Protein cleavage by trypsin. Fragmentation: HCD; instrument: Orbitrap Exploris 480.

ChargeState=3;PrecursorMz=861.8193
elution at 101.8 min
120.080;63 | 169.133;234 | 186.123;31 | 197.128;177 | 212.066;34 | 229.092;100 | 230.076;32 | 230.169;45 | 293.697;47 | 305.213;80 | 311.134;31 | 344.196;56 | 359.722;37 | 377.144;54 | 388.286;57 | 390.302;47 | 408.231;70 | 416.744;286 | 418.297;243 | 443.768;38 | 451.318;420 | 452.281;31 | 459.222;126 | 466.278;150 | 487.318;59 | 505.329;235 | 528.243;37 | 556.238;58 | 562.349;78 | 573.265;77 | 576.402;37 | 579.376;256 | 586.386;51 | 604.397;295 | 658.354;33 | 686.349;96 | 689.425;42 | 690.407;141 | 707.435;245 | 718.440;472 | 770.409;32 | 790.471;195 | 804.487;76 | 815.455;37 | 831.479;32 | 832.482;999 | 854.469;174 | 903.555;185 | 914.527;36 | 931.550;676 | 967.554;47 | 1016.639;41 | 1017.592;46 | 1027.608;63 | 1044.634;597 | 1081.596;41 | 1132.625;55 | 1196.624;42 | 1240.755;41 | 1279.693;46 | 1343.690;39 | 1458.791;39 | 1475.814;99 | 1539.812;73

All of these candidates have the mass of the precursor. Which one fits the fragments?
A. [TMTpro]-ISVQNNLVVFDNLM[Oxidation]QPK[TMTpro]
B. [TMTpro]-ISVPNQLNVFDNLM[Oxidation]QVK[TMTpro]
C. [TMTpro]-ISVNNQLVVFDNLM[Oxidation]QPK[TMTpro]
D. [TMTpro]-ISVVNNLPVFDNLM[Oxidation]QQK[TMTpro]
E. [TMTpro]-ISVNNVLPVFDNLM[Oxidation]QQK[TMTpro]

Result: E, [TMTpro]-ISVNNVLPVFDNLM[Oxidation]QQK[TMTpro].

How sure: confident
Peak assignments:
m/z 451.318: y(1)
m/z 579.376: y(2)
m/z 707.435: y(3)
m/z 854.469: y(4)
m/z 967.554: y(5)
m/z 1081.596: y(6)
m/z 1196.624: y(7)
m/z 1343.690: y(8)
m/z 1539.812: y(10)
m/z 770.409: y(10)++
m/z 418.297: b(1)
m/z 505.329: b(2)
m/z 604.397: b(3)
m/z 718.440: b(4)
m/z 832.482: b(5)
m/z 931.550: b(6)
m/z 1044.634: b(7)
m/z 1240.755: b(9)
m/z 562.349: y(2)-NH3
m/z 689.425: y(3)-H2O
m/z 690.407: y(3)-NH3
m/z 790.471: y(4)-CH4SO
m/z 1017.592: y(6)-CH4SO
m/z 1132.625: y(7)-CH4SO
m/z 1279.693: y(8)-CH4SO
m/z 1475.814: y(10)-CH4SO
m/z 487.318: b(2)-H2O
m/z 586.386: b(3)-H2O
m/z 815.455: b(5)-NH3
m/z 914.527: b(6)-NH3
m/z 1027.608: b(7)-NH3
m/z 390.302: a(1)
m/z 576.402: a(3)
m/z 804.487: a(5)
m/z 903.555: a(6)
m/z 1016.639: a(7)
m/z 169.133: internal-PV-CO
m/z 197.128: internal-PV
m/z 229.092: internal-NN
m/z 230.076: internal-DN
m/z 344.196: internal-PVF
m/z 377.144: internal-FDN
m/z 459.222: internal-PVFD
m/z 573.265: internal-PVFDN
m/z 686.349: internal-PVFDNL
m/z 120.080: imm F
m/z 305.213: tag ion